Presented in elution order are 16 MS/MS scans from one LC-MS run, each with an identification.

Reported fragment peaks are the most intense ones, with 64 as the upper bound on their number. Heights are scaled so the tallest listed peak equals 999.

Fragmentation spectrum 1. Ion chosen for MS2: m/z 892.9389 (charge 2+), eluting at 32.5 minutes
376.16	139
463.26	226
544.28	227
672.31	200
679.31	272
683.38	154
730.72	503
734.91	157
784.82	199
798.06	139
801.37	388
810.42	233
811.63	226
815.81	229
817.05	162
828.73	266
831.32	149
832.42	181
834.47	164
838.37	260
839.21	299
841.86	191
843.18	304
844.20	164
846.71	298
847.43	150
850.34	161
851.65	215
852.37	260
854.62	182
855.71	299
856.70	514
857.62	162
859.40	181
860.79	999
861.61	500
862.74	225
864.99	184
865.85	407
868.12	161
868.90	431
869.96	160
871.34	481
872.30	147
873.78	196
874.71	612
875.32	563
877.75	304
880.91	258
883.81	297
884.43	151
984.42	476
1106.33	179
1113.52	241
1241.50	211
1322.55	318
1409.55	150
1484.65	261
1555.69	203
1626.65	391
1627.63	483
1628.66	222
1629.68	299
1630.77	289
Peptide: (tmt)-AGGEQESSMSESK(tmt) (0.99)
Monoisotopic mass: 1783.8664 Da
Precursor error: -1.8 ppm
Intensity explained: 25%
Source protein: NK-tumor recognition protein (Nktr, P30415)
Location: 1166-1178
Fragment matches: 871.34 = b_7-NH3, 984.42 = y_7, 801.37 = b_6, 1322.55 = b_11, 883.81 = precursor-H2O^2+, 679.31 = y_4, 1484.65 = y_12, 1113.52 = y_8, 810.42 = y_5, 544.28 = b_4, 463.26 = y_2, 1241.50 = y_9, 672.31 = b_5, 1106.33 = b_9, 1409.55 = b_12, 872.30 = b_7-NH3 iso1, 376.16 = y_1

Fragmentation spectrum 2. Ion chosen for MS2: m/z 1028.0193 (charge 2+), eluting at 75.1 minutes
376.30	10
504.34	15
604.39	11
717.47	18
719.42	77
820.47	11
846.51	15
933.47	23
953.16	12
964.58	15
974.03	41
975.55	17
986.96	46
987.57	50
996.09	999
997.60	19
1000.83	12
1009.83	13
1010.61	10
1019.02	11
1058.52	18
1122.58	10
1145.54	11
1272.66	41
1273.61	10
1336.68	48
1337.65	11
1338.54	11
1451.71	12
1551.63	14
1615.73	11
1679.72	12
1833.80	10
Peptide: (tmt)-SGTEDTLM(ox)EENVQK(tmt) (0.90)
Monoisotopic mass: 2054.0243 Da
Precursor error: -0.1 ppm
Intensity explained: 15%
Source protein: Secretagogin (Scgn, Q91WD9)
Location: 48-61
Fragment matches: 719.42 = b_5, 1336.68 = y_9, 933.47 = b_7, 717.47 = y_4, 975.55 = y_6, 504.34 = y_2, 846.51 = y_5, 1679.72 = b_13, 1337.65 = y_9 iso1, 376.30 = y_1

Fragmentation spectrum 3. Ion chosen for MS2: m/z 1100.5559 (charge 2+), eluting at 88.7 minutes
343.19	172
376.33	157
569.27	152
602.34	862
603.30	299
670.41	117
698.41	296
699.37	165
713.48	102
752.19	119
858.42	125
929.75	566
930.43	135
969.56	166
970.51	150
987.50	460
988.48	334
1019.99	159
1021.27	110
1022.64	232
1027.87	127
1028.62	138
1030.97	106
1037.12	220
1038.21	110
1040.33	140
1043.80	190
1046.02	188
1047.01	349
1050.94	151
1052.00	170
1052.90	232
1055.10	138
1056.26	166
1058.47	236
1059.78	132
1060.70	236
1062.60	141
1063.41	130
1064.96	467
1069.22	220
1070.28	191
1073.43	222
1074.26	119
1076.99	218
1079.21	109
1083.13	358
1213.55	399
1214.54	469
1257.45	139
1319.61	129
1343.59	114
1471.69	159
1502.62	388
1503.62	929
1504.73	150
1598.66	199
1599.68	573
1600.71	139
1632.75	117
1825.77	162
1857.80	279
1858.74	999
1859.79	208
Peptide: (tmt)-LPEEPSSEDEQQPEK(tmt) (0.99)
Monoisotopic mass: 2199.0949 Da
Precursor error: +1.1 ppm
Intensity explained: 36%
Source protein: Intersectin-1 (Itsn1, Q9Z0R4)
Location: 329-343
Fragment matches: 602.34 = y_3, 929.75 = y_14^2+, 1214.54 = y_8-NH3, 987.50 = y_6, 1213.55 = b_9, 1502.62 = y_11, 988.48 = y_6 iso1, 603.30 = y_3 iso1, 698.41 = b_4, 1857.80 = y_14, 1598.66 = b_12, 343.19 = b_1, 969.56 = b_7, 699.37 = b_4 iso1, 376.33 = y_1, 569.27 = b_3, 858.42 = y_5, 670.41 = a_4

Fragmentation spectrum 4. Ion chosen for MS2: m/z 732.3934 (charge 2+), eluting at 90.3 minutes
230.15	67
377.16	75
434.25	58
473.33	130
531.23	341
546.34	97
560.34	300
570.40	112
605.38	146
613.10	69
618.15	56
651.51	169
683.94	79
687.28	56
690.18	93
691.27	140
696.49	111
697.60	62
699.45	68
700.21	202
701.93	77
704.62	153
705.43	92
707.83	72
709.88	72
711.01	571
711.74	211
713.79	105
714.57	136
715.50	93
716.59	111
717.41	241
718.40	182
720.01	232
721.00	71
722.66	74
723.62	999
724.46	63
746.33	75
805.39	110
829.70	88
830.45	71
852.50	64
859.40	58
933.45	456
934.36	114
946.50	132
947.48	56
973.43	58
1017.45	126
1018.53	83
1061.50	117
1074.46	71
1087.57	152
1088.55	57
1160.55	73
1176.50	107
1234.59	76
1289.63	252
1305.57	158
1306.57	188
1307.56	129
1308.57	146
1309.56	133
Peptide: (tmt)-FNNLSQQVER (0.99)
Monoisotopic mass: 1462.7731 Da
Precursor error: -0.6 ppm
Intensity explained: 37%
Source protein: Periplakin (Ppl, Q9R269)
Location: 709-718
Fragment matches: 723.62 = precursor-H2O^2+, 933.45 = b_6, 531.23 = y_4, 1289.63 = b_9, 718.40 = b_4, 1087.57 = y_9, 605.38 = b_3, 473.33 = b_2-H2O, 1061.50 = b_7, 934.36 = b_6 iso1, 805.39 = b_5, 746.33 = y_6, 377.16 = b_1, 1160.55 = b_8, 973.43 = y_8, 859.40 = y_7, 1088.55 = y_9 iso1

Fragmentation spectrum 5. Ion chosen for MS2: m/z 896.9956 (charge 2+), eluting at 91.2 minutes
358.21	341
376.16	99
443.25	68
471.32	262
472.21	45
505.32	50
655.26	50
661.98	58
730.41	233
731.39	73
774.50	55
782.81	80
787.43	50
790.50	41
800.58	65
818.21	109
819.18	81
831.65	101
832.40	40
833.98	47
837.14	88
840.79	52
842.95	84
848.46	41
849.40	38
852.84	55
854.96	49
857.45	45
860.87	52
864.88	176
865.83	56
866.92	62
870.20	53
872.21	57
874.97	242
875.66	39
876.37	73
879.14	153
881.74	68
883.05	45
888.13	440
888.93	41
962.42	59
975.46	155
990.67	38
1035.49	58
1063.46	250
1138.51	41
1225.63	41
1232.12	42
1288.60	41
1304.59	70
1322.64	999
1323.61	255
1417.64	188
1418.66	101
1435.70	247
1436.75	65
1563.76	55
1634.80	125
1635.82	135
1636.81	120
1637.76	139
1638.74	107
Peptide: (tmt)-QLPSYSGTPQEK(tmt) (0.99)
Monoisotopic mass: 1791.9773 Da
Precursor error: -0.3 ppm
Intensity explained: 59%
Source protein: Maestro heat-like repeat-containing protein family member 1 (Mroh1, E0CZ22)
Location: 633-644
Fragment matches: 1322.64 = y_10, 888.13 = precursor-H2O^2+, 358.21 = b_1, 471.32 = b_2, 1323.61 = y_10 iso1, 1063.46 = b_8, 1435.70 = y_11, 730.41 = y_4, 1417.64 = b_11, 975.46 = y_7, 818.21 = b_5, 376.16 = y_1, 731.39 = y_4 iso1, 1304.59 = y_10-H2O, 443.25 = a_2, 1436.75 = y_11 iso1, 962.42 = b_7, 1035.49 = a_8, 661.98 = y_10^2+, 655.26 = b_4, 505.32 = y_2, 472.21 = b_2 iso1, 790.50 = a_5, 1138.51 = y_8, 1225.63 = y_9, 1288.60 = b_10

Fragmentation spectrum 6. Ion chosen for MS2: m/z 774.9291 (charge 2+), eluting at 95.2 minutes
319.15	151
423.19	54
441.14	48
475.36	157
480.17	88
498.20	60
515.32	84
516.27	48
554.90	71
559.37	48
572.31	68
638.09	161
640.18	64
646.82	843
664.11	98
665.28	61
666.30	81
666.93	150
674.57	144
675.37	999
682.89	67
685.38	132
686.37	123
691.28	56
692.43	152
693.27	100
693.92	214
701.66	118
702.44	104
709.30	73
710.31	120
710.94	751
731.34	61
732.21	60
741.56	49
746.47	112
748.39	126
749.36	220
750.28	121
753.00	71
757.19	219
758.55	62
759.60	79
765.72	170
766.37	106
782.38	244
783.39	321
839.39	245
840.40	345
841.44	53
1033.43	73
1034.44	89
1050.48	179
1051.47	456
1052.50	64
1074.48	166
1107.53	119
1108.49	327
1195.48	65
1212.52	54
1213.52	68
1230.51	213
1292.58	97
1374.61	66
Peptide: (tmt)-ESLAEAEDVK(tmt) (0.90)
Monoisotopic mass: 1547.8448 Da
Precursor error: -0.8 ppm
Intensity explained: 6%
Source protein: DNA ligase (Lig1, Q3U4X8)
Location: 176-185
Fragment matches: 1074.48 = b_8, 475.36 = y_2, 759.60 = b_5, 572.31 = y_3-H2O, 731.34 = a_5, 741.56 = b_5-H2O, 559.37 = b_3

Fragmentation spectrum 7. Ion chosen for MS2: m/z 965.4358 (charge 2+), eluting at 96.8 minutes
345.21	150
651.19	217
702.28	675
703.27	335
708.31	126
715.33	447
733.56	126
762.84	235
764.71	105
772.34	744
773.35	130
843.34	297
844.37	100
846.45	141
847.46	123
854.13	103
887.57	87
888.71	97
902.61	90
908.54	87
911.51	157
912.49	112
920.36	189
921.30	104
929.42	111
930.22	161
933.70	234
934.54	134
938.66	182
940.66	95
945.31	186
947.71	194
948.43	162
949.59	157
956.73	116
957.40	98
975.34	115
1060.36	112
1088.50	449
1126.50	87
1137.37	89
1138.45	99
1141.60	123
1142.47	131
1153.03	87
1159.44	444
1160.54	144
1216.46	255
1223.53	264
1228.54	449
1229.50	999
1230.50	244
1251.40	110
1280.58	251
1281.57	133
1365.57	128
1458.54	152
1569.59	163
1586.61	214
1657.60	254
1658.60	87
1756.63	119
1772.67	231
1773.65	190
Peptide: (tmt)-DQGGDSGMC(cam)LNYEVR (0.90)
Monoisotopic mass: 1928.8560 Da
Precursor error: +0.6 ppm
Intensity explained: 23%
Fragment matches: 772.34 = b_6-NH3, 702.28 = b_5, 1228.54 = y_10, 703.27 = b_5 iso1, 345.21 = b_1, 846.45 = b_7, 773.35 = b_6-NH3 iso1, 1141.60 = y_9, 956.73 = precursor-H2O^2+, 1137.37 = b_9

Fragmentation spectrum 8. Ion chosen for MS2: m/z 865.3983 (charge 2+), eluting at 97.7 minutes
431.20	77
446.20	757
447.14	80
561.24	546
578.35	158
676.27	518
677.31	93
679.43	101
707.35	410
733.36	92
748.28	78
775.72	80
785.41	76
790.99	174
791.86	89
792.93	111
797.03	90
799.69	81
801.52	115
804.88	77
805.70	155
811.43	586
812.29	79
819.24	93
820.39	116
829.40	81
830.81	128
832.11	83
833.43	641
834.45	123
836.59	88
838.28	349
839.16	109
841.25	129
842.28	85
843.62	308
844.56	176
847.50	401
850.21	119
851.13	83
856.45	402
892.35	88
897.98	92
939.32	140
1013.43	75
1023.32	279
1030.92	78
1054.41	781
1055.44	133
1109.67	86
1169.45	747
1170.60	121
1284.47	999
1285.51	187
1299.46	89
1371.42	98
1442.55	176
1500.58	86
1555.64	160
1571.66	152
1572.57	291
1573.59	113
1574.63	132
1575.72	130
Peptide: (tmt)-GGSFEMTDDDSAIR (0.99)
Monoisotopic mass: 1728.7828 Da
Precursor error: -0.4 ppm
Intensity explained: 57%
Fragment matches: 1284.47 = b_10, 1054.41 = b_8, 446.20 = y_4, 1169.45 = b_9, 561.24 = y_5, 676.27 = y_6, 707.35 = b_5, 856.45 = precursor-H2O^2+, 838.28 = b_6, 1023.32 = y_9, 1285.51 = b_10 iso1, 1442.55 = b_12, 1555.64 = b_13, 578.35 = b_4, 939.32 = b_7, 1055.44 = b_8 iso1, 1170.60 = b_9 iso1, 820.39 = b_6-H2O, 839.16 = b_6 iso1, 1371.42 = b_11, 677.31 = y_6 iso1, 1299.46 = y_11, 892.35 = y_8, 447.14 = y_4 iso1, 431.20 = b_3

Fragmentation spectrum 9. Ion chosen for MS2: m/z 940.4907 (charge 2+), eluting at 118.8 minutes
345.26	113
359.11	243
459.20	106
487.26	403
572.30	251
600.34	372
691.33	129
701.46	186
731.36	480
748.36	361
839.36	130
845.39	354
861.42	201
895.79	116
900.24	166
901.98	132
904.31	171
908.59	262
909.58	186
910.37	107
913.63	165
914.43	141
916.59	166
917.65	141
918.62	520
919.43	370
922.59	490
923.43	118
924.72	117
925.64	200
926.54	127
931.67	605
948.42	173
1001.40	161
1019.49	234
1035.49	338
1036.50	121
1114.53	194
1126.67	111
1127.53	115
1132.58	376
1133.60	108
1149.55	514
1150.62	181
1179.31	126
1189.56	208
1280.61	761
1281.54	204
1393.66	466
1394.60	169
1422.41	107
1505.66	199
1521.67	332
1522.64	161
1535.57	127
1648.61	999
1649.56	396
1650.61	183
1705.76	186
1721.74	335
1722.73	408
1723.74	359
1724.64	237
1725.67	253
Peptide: (tmt)-EQLMNSSLGSGTASLR (0.99)
Monoisotopic mass: 1878.9672 Da
Precursor error: -0.2 ppm
Intensity explained: 52%
Source protein: Disks large homolog 4 (Dlg4, Q62108)
Location: 409-424
Fragment matches: 1280.61 = y_13, 931.67 = precursor-H2O^2+, 1149.55 = y_12, 731.36 = b_4, 1393.66 = y_14, 487.26 = b_2, 1132.58 = b_8, 600.34 = b_3, 748.36 = y_8, 845.39 = b_5, 1035.49 = y_11, 1521.67 = y_15, 572.30 = a_3, 359.11 = b_1, 1019.49 = b_7, 1189.56 = b_9, 1281.54 = y_13 iso1, 861.42 = y_9, 1505.66 = b_13, 1114.53 = b_8-H2O, 1705.76 = b_15, 1150.62 = y_12 iso1, 948.42 = y_10, 1394.60 = y_14 iso1, 1001.40 = b_7-H2O, 1522.64 = y_15 iso1, 691.33 = y_7, 1036.50 = y_11 iso1, 1133.60 = b_8 iso1, 459.20 = a_2

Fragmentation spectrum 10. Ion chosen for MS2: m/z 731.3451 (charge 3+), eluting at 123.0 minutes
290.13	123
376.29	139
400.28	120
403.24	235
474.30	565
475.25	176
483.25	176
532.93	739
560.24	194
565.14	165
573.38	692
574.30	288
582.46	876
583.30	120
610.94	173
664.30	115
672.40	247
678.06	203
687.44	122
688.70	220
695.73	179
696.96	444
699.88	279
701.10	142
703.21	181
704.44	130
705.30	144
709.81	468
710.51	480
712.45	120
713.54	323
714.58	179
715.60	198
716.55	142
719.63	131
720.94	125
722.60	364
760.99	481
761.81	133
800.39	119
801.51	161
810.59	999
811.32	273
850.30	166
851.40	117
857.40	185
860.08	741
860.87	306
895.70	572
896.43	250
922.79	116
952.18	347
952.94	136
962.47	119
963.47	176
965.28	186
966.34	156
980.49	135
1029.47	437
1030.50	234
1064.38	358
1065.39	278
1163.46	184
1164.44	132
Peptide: (tmt)-C(cam)GGC(cam)GEDVVGDGAGVVALDR (0.99)
Monoisotopic mass: 2191.0201 Da
Precursor error: -3.0 ppm
Intensity explained: 53%
Source protein: Thyroid receptor-interacting protein 6 (Trip6, Q9Z1Y4)
Location: 283-302
Fragment matches: 810.59 = b_15^2+, 860.08 = b_16^2+, 573.38 = y_5, 895.70 = b_17^2+, 474.30 = y_4, 760.99 = b_14^2+, 696.96 = b_12^2+, 1029.47 = y_11, 1064.38 = b_8, 952.18 = b_18^2+, 574.30 = y_5 iso1, 1065.39 = b_8 iso1, 672.40 = y_6, 403.24 = y_3, 1030.50 = y_11 iso1, 965.28 = b_7, 857.40 = y_9, 1163.46 = b_9, 475.25 = y_4 iso1, 610.94 = b_10^2+, 850.30 = b_6, 565.14 = y_12^2+, 801.51 = b_15-H2O^2+, 1164.44 = b_9 iso1, 290.13 = y_2, 712.45 = y_7-NH3, 800.39 = y_8, 851.40 = b_6 iso1, 664.30 = b_4

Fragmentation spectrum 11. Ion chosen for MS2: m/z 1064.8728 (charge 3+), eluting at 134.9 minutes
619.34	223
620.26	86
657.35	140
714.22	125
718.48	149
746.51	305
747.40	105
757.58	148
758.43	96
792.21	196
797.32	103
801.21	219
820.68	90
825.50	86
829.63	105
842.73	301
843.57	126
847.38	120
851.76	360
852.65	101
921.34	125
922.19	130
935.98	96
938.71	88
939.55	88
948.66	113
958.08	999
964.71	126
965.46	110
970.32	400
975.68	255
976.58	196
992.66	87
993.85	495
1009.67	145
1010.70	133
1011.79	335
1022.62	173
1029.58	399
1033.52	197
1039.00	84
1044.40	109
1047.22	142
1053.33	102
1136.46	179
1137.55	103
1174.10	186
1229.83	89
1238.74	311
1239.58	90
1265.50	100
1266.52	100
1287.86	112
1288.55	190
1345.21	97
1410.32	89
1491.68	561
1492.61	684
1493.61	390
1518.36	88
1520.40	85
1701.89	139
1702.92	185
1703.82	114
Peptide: (tmt)-RLAALALASSENSSTPEEC(cam)EEVNEK(tmt) (0.99)
Monoisotopic mass: 3191.6022 Da
Precursor error: -1.8 ppm
Intensity explained: 32%
Source protein: Nucleolar protein 56 (Nop56, Q9D6Z1)
Location: 453-477
Fragment matches: 1491.68 = y_10, 851.76 = b_15^2+, 746.51 = y_10^2+, 842.73 = b_15-H2O^2+, 619.34 = y_3, 801.21 = b_14^2+, 1136.46 = y_7, 718.48 = y_4, 757.58 = b_13^2+, 1009.67 = b_8, 1701.89 = b_15, 964.71 = b_17^2+, 714.22 = b_12^2+, 847.38 = y_5, 1287.86 = b_22^2+, 1137.55 = y_7 iso1, 1266.52 = y_8 iso1, 1265.50 = y_8, 938.71 = b_7, 992.66 = b_8-NH3, 825.50 = b_6, 620.26 = y_3 iso1

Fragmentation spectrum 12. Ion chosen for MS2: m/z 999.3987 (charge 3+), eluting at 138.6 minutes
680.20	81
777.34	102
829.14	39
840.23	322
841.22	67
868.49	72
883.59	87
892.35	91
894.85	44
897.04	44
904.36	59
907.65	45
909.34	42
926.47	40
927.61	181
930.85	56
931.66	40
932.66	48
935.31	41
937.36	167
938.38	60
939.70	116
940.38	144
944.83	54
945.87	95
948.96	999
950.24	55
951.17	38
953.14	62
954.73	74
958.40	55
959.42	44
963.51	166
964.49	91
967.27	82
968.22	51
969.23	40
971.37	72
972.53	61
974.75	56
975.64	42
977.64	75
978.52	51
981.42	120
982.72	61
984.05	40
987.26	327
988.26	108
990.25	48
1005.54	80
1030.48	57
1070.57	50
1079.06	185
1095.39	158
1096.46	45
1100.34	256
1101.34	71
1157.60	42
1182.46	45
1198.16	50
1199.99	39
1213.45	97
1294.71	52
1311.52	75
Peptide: (tmt)-C(cam)C(cam)NLC(cam)GTSENDDQLLFC(cam)DDC(cam)DR (0.90)
Monoisotopic mass: 2995.1714 Da
Precursor error: +1.0 ppm
Intensity explained: 55%
Source protein: Zinc finger protein ubi-d4 (Dpf2, Q61103)
Location: 329-350
Fragment matches: 948.96 = b_14^2+, 987.26 = y_7, 840.23 = y_6, 1100.34 = y_8, 1079.06 = b_16^2+, 937.36 = b_5, 1095.39 = b_7, 940.38 = b_14-H2O^2+ or b_14-NH3^2+, 988.26 = y_7 iso1, 777.34 = b_4, 1213.45 = y_9, 892.35 = b_13^2+, 883.59 = b_13-H2O^2+, 680.20 = y_5, 1311.52 = b_9, 841.22 = y_6 iso1, 938.38 = b_5 iso1, 1030.48 = y_17^2+, 1182.46 = b_8, 1096.46 = b_7 iso1

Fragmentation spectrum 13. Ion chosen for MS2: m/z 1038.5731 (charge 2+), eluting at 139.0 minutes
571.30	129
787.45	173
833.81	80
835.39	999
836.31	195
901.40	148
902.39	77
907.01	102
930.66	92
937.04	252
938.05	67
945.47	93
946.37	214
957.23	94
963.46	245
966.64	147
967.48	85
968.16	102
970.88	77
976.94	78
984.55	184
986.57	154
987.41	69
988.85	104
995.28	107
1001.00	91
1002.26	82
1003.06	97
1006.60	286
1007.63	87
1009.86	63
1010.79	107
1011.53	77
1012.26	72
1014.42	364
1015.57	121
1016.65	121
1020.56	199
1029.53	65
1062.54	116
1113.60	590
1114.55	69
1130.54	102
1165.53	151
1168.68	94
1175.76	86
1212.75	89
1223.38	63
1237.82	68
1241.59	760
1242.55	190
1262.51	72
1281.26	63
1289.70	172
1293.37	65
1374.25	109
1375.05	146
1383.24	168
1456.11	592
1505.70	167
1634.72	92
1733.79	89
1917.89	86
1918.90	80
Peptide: (tmt)-LVESEGGLVQPGSSMK(tmt) (0.99)
Monoisotopic mass: 2075.1338 Da
Precursor error: -1.1 ppm
Intensity explained: 50%
Source protein: Immunoglobulin heavy variable 5-16 (Ighv5-16, A0A0B4J1P4)
Location: 23-38
Fragment matches: 835.39 = y_6, 1241.59 = b_10, 1113.60 = b_9, 1014.42 = b_8, 963.46 = y_7, 946.37 = y_7-NH3, 836.31 = y_6 iso1, 1242.55 = b_10 iso1, 787.45 = b_5, 1289.70 = y_11, 1505.70 = y_13, 901.40 = b_7, 571.30 = b_3, 1015.57 = b_8 iso1, 1062.54 = y_8, 945.47 = y_7-H2O, 1634.72 = y_14, 1733.79 = y_15, 902.39 = b_7 iso1, 1114.55 = b_9 iso1, 1029.53 = precursor-H2O^2+

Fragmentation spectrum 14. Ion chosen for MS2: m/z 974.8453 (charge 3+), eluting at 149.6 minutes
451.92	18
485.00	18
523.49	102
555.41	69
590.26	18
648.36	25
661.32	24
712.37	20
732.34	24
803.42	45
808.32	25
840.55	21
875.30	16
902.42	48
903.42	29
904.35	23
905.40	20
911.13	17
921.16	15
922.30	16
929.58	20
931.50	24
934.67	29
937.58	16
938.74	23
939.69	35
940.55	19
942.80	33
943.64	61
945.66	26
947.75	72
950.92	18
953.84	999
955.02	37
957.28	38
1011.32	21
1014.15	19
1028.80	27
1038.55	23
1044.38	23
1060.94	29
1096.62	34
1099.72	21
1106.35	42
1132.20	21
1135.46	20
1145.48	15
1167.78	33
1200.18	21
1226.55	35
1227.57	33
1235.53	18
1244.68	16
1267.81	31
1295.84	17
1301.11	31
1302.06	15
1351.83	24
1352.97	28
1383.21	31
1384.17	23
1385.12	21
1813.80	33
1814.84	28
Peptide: (tmt)-C(cam)AEAAAVAATVPGSGVGDAGLRPPM(ox)VPR (0.90)
Monoisotopic mass: 2921.5054 Da
Precursor error: +3.0 ppm
Intensity explained: 19%
Source protein: Lysophosphatidylcholine acyltransferase 2 (Lpcat2, Q8BYI6)
Location: 4-31
Fragment matches: 555.41 = y_10^2+, 902.42 = b_7, 803.42 = b_6, 1106.35 = b_22^2+, 1226.55 = b_11-H2O, 1227.57 = b_11-H2O iso1, 1813.80 = b_18, 903.42 = b_7 iso1, 1814.84 = b_18 iso1, 661.32 = b_4, 732.34 = b_5, 1044.38 = b_9, 1038.55 = y_9, 1011.32 = y_21^2+, 712.37 = y_6, 590.26 = b_3

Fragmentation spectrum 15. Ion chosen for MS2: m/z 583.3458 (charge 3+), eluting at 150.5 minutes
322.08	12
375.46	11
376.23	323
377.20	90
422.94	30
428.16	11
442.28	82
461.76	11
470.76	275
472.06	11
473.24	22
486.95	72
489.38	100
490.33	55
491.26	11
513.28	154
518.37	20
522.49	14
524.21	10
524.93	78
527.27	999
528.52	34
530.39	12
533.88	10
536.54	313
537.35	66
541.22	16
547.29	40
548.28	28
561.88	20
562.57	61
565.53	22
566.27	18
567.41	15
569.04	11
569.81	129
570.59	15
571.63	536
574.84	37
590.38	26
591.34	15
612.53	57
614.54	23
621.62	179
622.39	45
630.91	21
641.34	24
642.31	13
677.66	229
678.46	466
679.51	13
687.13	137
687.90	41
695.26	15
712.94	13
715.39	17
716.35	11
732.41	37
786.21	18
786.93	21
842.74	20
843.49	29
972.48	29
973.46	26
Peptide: (tmt)-VSGLEEQVSTLK(tmt) (0.90)
Monoisotopic mass: 1747.0133 Da
Precursor error: +1.3 ppm
Intensity explained: 44%
Source protein: Rootletin (Crocc, Q8CJ40)
Location: 1975-1986
Fragment matches: 527.27 = b_8-H2O^2+, 376.23 = y_1, 536.54 = b_8^2+, 621.62 = b_10-H2O^2+, 687.13 = b_11^2+, 489.38 = y_2, 377.20 = y_1 iso1, 486.95 = b_7^2+, 422.94 = b_6^2+, 972.48 = b_7, 590.38 = y_3, 473.24 = b_3

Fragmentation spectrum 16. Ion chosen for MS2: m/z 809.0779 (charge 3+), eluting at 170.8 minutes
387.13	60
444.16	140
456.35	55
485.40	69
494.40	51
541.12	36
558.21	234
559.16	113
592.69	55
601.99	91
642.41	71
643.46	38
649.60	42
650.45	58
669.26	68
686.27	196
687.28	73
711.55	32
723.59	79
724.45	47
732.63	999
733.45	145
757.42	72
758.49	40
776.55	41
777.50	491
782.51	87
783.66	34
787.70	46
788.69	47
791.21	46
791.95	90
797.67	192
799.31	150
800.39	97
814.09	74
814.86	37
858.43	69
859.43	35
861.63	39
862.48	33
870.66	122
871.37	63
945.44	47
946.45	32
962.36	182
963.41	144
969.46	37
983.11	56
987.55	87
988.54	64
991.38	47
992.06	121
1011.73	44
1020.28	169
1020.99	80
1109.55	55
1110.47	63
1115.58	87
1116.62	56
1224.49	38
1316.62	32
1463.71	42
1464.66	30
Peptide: (tmt)-LISVDTEQSNFYLQNGPDR (0.99)
Monoisotopic mass: 2424.2124 Da
Precursor error: -0.2 ppm
Intensity explained: 59%
Source protein: Ceruloplasmin (Cp, Q61147)
Location: 44-62
Fragment matches: 732.63 = b_11^2+, 558.21 = y_5, 686.27 = y_6, 962.36 = y_8, 1020.28 = b_16^2+, 799.31 = y_7, 444.16 = y_4, 870.66 = b_13^2+, 559.16 = y_5 iso1, 800.39 = y_7 iso1, 601.99 = b_9^2+, 1115.58 = b_8, 987.55 = b_7, 687.28 = y_6 iso1, 757.42 = b_5, 642.41 = b_4, 858.43 = b_6, 669.26 = y_6-NH3, 988.54 = b_7 iso1, 387.13 = y_3, 1116.62 = b_8 iso1, 456.35 = b_2, 1109.55 = y_9, 945.44 = y_8-NH3, 1463.71 = b_11, 758.49 = b_5 iso1, 643.46 = b_4 iso1, 969.46 = b_7-H2O, 859.43 = b_6 iso1, 946.45 = y_8-NH3 iso1, 1316.62 = b_10, 1464.66 = b_11 iso1

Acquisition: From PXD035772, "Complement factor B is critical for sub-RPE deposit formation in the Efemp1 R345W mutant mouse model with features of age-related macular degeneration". Sample: Mus musculus. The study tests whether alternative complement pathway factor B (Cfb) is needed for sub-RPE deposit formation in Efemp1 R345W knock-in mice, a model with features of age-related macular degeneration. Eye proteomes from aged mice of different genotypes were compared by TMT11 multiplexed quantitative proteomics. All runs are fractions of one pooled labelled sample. Cleavage enzyme: trypsin. Instrument: Orbitrap Fusion Lumos (fragmentation by CID). The fragment scans are low resolution (about ±0.5 m/z).